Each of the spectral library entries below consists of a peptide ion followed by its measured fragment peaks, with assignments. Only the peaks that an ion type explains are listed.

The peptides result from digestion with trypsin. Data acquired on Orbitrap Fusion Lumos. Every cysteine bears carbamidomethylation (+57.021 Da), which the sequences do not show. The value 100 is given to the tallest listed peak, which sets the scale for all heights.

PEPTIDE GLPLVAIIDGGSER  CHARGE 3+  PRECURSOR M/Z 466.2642
143.118	43	a2
171.113	9	b2
175.119	22	y1
183.149	20	int(LP-CO)
201.123	4	int(ID-CO)
211.144	33	int(LP)
229.118	7	int(ID)
268.165	6	b3
284.197	6	int(LVA)
287.137	3	y2-NH3
304.161	4	y2
310.212	29	int(PLV)
353.254	9	a4
381.249	61	b4
391.192	7	y3
448.214	13	y4
480.317	5	b5
488.207	4	y5-NH3
494.332	26	int(PLVAI)
505.236	79	y5
523.360	9	a6
551.353	18	b6
602.252	16	y6-H2O
620.261	100	y6
664.442	3	b7
715.338	4	y7-H2O
733.346	31	y7
846.428	7	y8
917.465	23	y9
1016.533	19	y10
1129.618	4	y11
Posterior probability: 99%

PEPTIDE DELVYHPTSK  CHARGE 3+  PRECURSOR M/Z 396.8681
129.102	15	y1-H2O
130.086	7	y1-NH3
136.076	22	Y immonium
147.113	11	y1
171.113	3	int(PT-CO)
185.165	25	int(LV-CO)
199.107	5	int(PT)
213.160	5	int(LV)
216.626	4	y4++
217.082	52	a2
234.145	24	y2
235.118	16	int(HP)
245.077	22	b2
268.130	7	int(PTS-H2O)
273.134	12	int(YH-CO)
286.141	3	int(PTS)
301.129	29	int(YH)
317.182	5	y3-H2O
335.193	16	y3
400.197	16	int(VYH)
414.234	20	y4-H2O
432.244	100	y4
513.281	2	int(LVYH)
551.292	23	y5-H2O
569.301	33	y5
732.364	38	y6
831.431	16	y7
Posterior probability: 99%

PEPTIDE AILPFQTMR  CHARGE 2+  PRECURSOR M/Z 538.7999
120.081	2	F immonium
157.134	15	a2
175.119	3	y1
185.129	17	b2
217.134	5	int(PF-CO)
245.129	3	int(PF)
298.213	1	b3
373.188	3	int(PFQ)
407.208	3	y3
474.235	1	int(PFQT)
518.241	2	y4-NH3
535.266	11	y4
682.334	19	y5
762.362	3	y6-NH3
779.386	100	y6
875.447	1	y7-NH3
892.469	20	y7
Posterior probability: 99%

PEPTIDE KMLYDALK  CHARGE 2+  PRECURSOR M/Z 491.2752
130.086	15	y1-NH3
136.076	64	Y immonium
147.113	29	y1
215.121	11	y4-NH3++
243.115	7	b2-NH3
260.197	14	y2
331.235	21	y3
350.135	14	int(YDA)
392.184	14	int(LYD)
446.260	13	y4
463.219	20	int(LYDA)
609.323	31	y5
651.319	10	b5
722.401	85	y6
835.443	13	b7
853.449	100	y7
Posterior probability: 99%

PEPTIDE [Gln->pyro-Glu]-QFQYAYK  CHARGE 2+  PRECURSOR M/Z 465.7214
120.080	20	F immonium
129.102	61	y1-H2O
130.086	52	y1-NH3
136.075	100	Y immonium
147.112	70	y1
231.112	24	a2
259.107	7	b2
292.166	7	y2-H2O
310.176	42	y2
363.166	7	int(QYA)
381.212	20	y3
544.275	21	y4
655.307	16	y5-NH3
672.333	8	y5
Posterior probability: 99%